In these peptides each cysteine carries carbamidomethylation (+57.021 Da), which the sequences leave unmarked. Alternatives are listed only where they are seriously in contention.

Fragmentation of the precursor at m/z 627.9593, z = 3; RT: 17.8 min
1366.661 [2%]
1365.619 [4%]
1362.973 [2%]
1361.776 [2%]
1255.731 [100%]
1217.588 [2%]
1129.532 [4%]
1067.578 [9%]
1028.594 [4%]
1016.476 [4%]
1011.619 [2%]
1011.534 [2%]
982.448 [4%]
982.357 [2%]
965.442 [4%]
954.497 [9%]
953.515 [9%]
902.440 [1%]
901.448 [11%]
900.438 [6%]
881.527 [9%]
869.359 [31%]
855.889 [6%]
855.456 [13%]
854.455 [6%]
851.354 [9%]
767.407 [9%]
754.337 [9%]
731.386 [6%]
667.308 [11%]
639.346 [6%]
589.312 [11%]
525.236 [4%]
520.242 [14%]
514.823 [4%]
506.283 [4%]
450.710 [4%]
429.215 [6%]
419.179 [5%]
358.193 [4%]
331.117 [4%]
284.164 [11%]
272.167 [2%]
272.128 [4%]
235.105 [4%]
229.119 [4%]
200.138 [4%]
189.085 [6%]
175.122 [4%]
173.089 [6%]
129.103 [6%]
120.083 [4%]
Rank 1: ATGCKPVADIDSFTEDR (0.90)
Modifications: only the fixed ones; Formula: C78H124N22O30S; Share of listed intensity explained: 22%; Bond coverage: 5 of 16; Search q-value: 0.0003
Peak assignments:
- 869.359: y(7)
- 520.242: y(4)
- 667.308: y(5)
- 754.337: y(6)
- 851.354: y(7)-H2O
- 900.438: b(9)
- 120.083: imm(F)
- 450.710: b(9)++
- 982.448: y(8)

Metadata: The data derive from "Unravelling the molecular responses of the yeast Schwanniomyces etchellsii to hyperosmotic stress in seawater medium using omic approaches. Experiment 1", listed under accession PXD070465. Sample details: organism: Schwanniomyces etchellsii; strain: CECT 11406; material: yeast cells. Cleaved with trypsin. For these measurements the instrument was TripleTOF 6600+.